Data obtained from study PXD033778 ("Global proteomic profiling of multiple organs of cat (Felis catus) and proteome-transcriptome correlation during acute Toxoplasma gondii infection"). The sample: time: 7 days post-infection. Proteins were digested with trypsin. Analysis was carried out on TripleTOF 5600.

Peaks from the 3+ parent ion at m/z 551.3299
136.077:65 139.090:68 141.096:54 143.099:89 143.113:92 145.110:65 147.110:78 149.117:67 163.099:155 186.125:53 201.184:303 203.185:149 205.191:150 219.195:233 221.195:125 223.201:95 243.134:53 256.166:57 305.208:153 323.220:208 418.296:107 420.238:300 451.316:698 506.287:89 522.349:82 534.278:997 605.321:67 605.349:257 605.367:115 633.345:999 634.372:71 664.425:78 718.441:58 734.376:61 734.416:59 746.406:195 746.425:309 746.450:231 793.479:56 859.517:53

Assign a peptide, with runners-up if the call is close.
(+304.21)-DNVLLENVK(+304.21) - secure

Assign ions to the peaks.
243.134 = LE internal | 420.238 = b1 | 451.316 = y1 | 506.287 = a2 | 534.278 = b2 | 605.349 = a3 | 633.345 = b3 | 664.425 = y3 | 746.425 = b4 | 793.479 = y4 | 859.517 = b5

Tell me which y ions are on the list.
y1, y3 and y4.

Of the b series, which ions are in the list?
b1, b2, b3, b4 and b5.

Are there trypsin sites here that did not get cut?
The peptide contains none.